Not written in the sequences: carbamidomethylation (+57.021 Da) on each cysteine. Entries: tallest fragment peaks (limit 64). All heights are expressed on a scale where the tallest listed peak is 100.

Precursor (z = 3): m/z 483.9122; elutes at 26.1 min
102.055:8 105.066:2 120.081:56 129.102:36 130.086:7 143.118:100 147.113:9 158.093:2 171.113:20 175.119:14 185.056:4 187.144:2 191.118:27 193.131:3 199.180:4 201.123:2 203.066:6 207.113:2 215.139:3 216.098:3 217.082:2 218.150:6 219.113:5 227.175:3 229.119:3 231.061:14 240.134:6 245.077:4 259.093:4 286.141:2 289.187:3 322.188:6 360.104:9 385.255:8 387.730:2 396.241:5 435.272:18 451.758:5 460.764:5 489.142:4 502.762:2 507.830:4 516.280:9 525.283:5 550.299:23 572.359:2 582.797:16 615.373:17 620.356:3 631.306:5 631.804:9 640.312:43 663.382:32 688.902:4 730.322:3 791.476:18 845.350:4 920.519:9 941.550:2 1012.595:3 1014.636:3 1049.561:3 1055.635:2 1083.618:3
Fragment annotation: 175.12 is y_1+; 322.19 is y_2+; 435.27 is y_3+; 550.30 is y_4+; 663.38 is y_5+; 791.48 is y_6+; 396.24 is y_6++; 920.52 is y_7+; 460.76 is y_7++; 1049.56 is y_8+; 525.28 is y_8++; 582.80 is y_9++; 640.31 is y_10++; 171.11 is b_2+; 286.14 is b_3+; 158.09 is y_1-NH3+; 387.73 is y_6-NH3++; 451.76 is y_7-H2O++; 516.28 is y_8-H2O++; 631.31 is y_10-H2O++; 631.80 is y_10-NH3++; 143.12 is a_2+; 201.12 is int. LD-CO; 203.07 is int. DD-CO; 217.08 is int. DE-CO; 229.12 is int. LD; 231.06 is int. DD; 245.08 is int. DE; 259.09 is int. EE; 360.10 is int. DDE; 489.14 is int. DDEE; 102.06 is Imm-E; 120.08 is Imm-F
Candidate peptides: {"GLDDEEKLDLFR": 0.99}
Elemental formula: C63H100N16O23; Calculated monoisotopic mass: 1448.7147 Da; Precursor mass error: +0.0 ppm; Intensity explained: 71%; Measured neutral mass: 1448.715 Da; Order not shown by the fragments: G1-L2

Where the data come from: The sample material stems from Homo sapiens. Conditions of this sample: run type: fraction series; strain: Hep3B; material: cells; health: hepatocellular carcinoma; method: Q Exactive, data-dependent LC-MS/MS; fraction: fraction 23. Precursor fragmentation: HCD.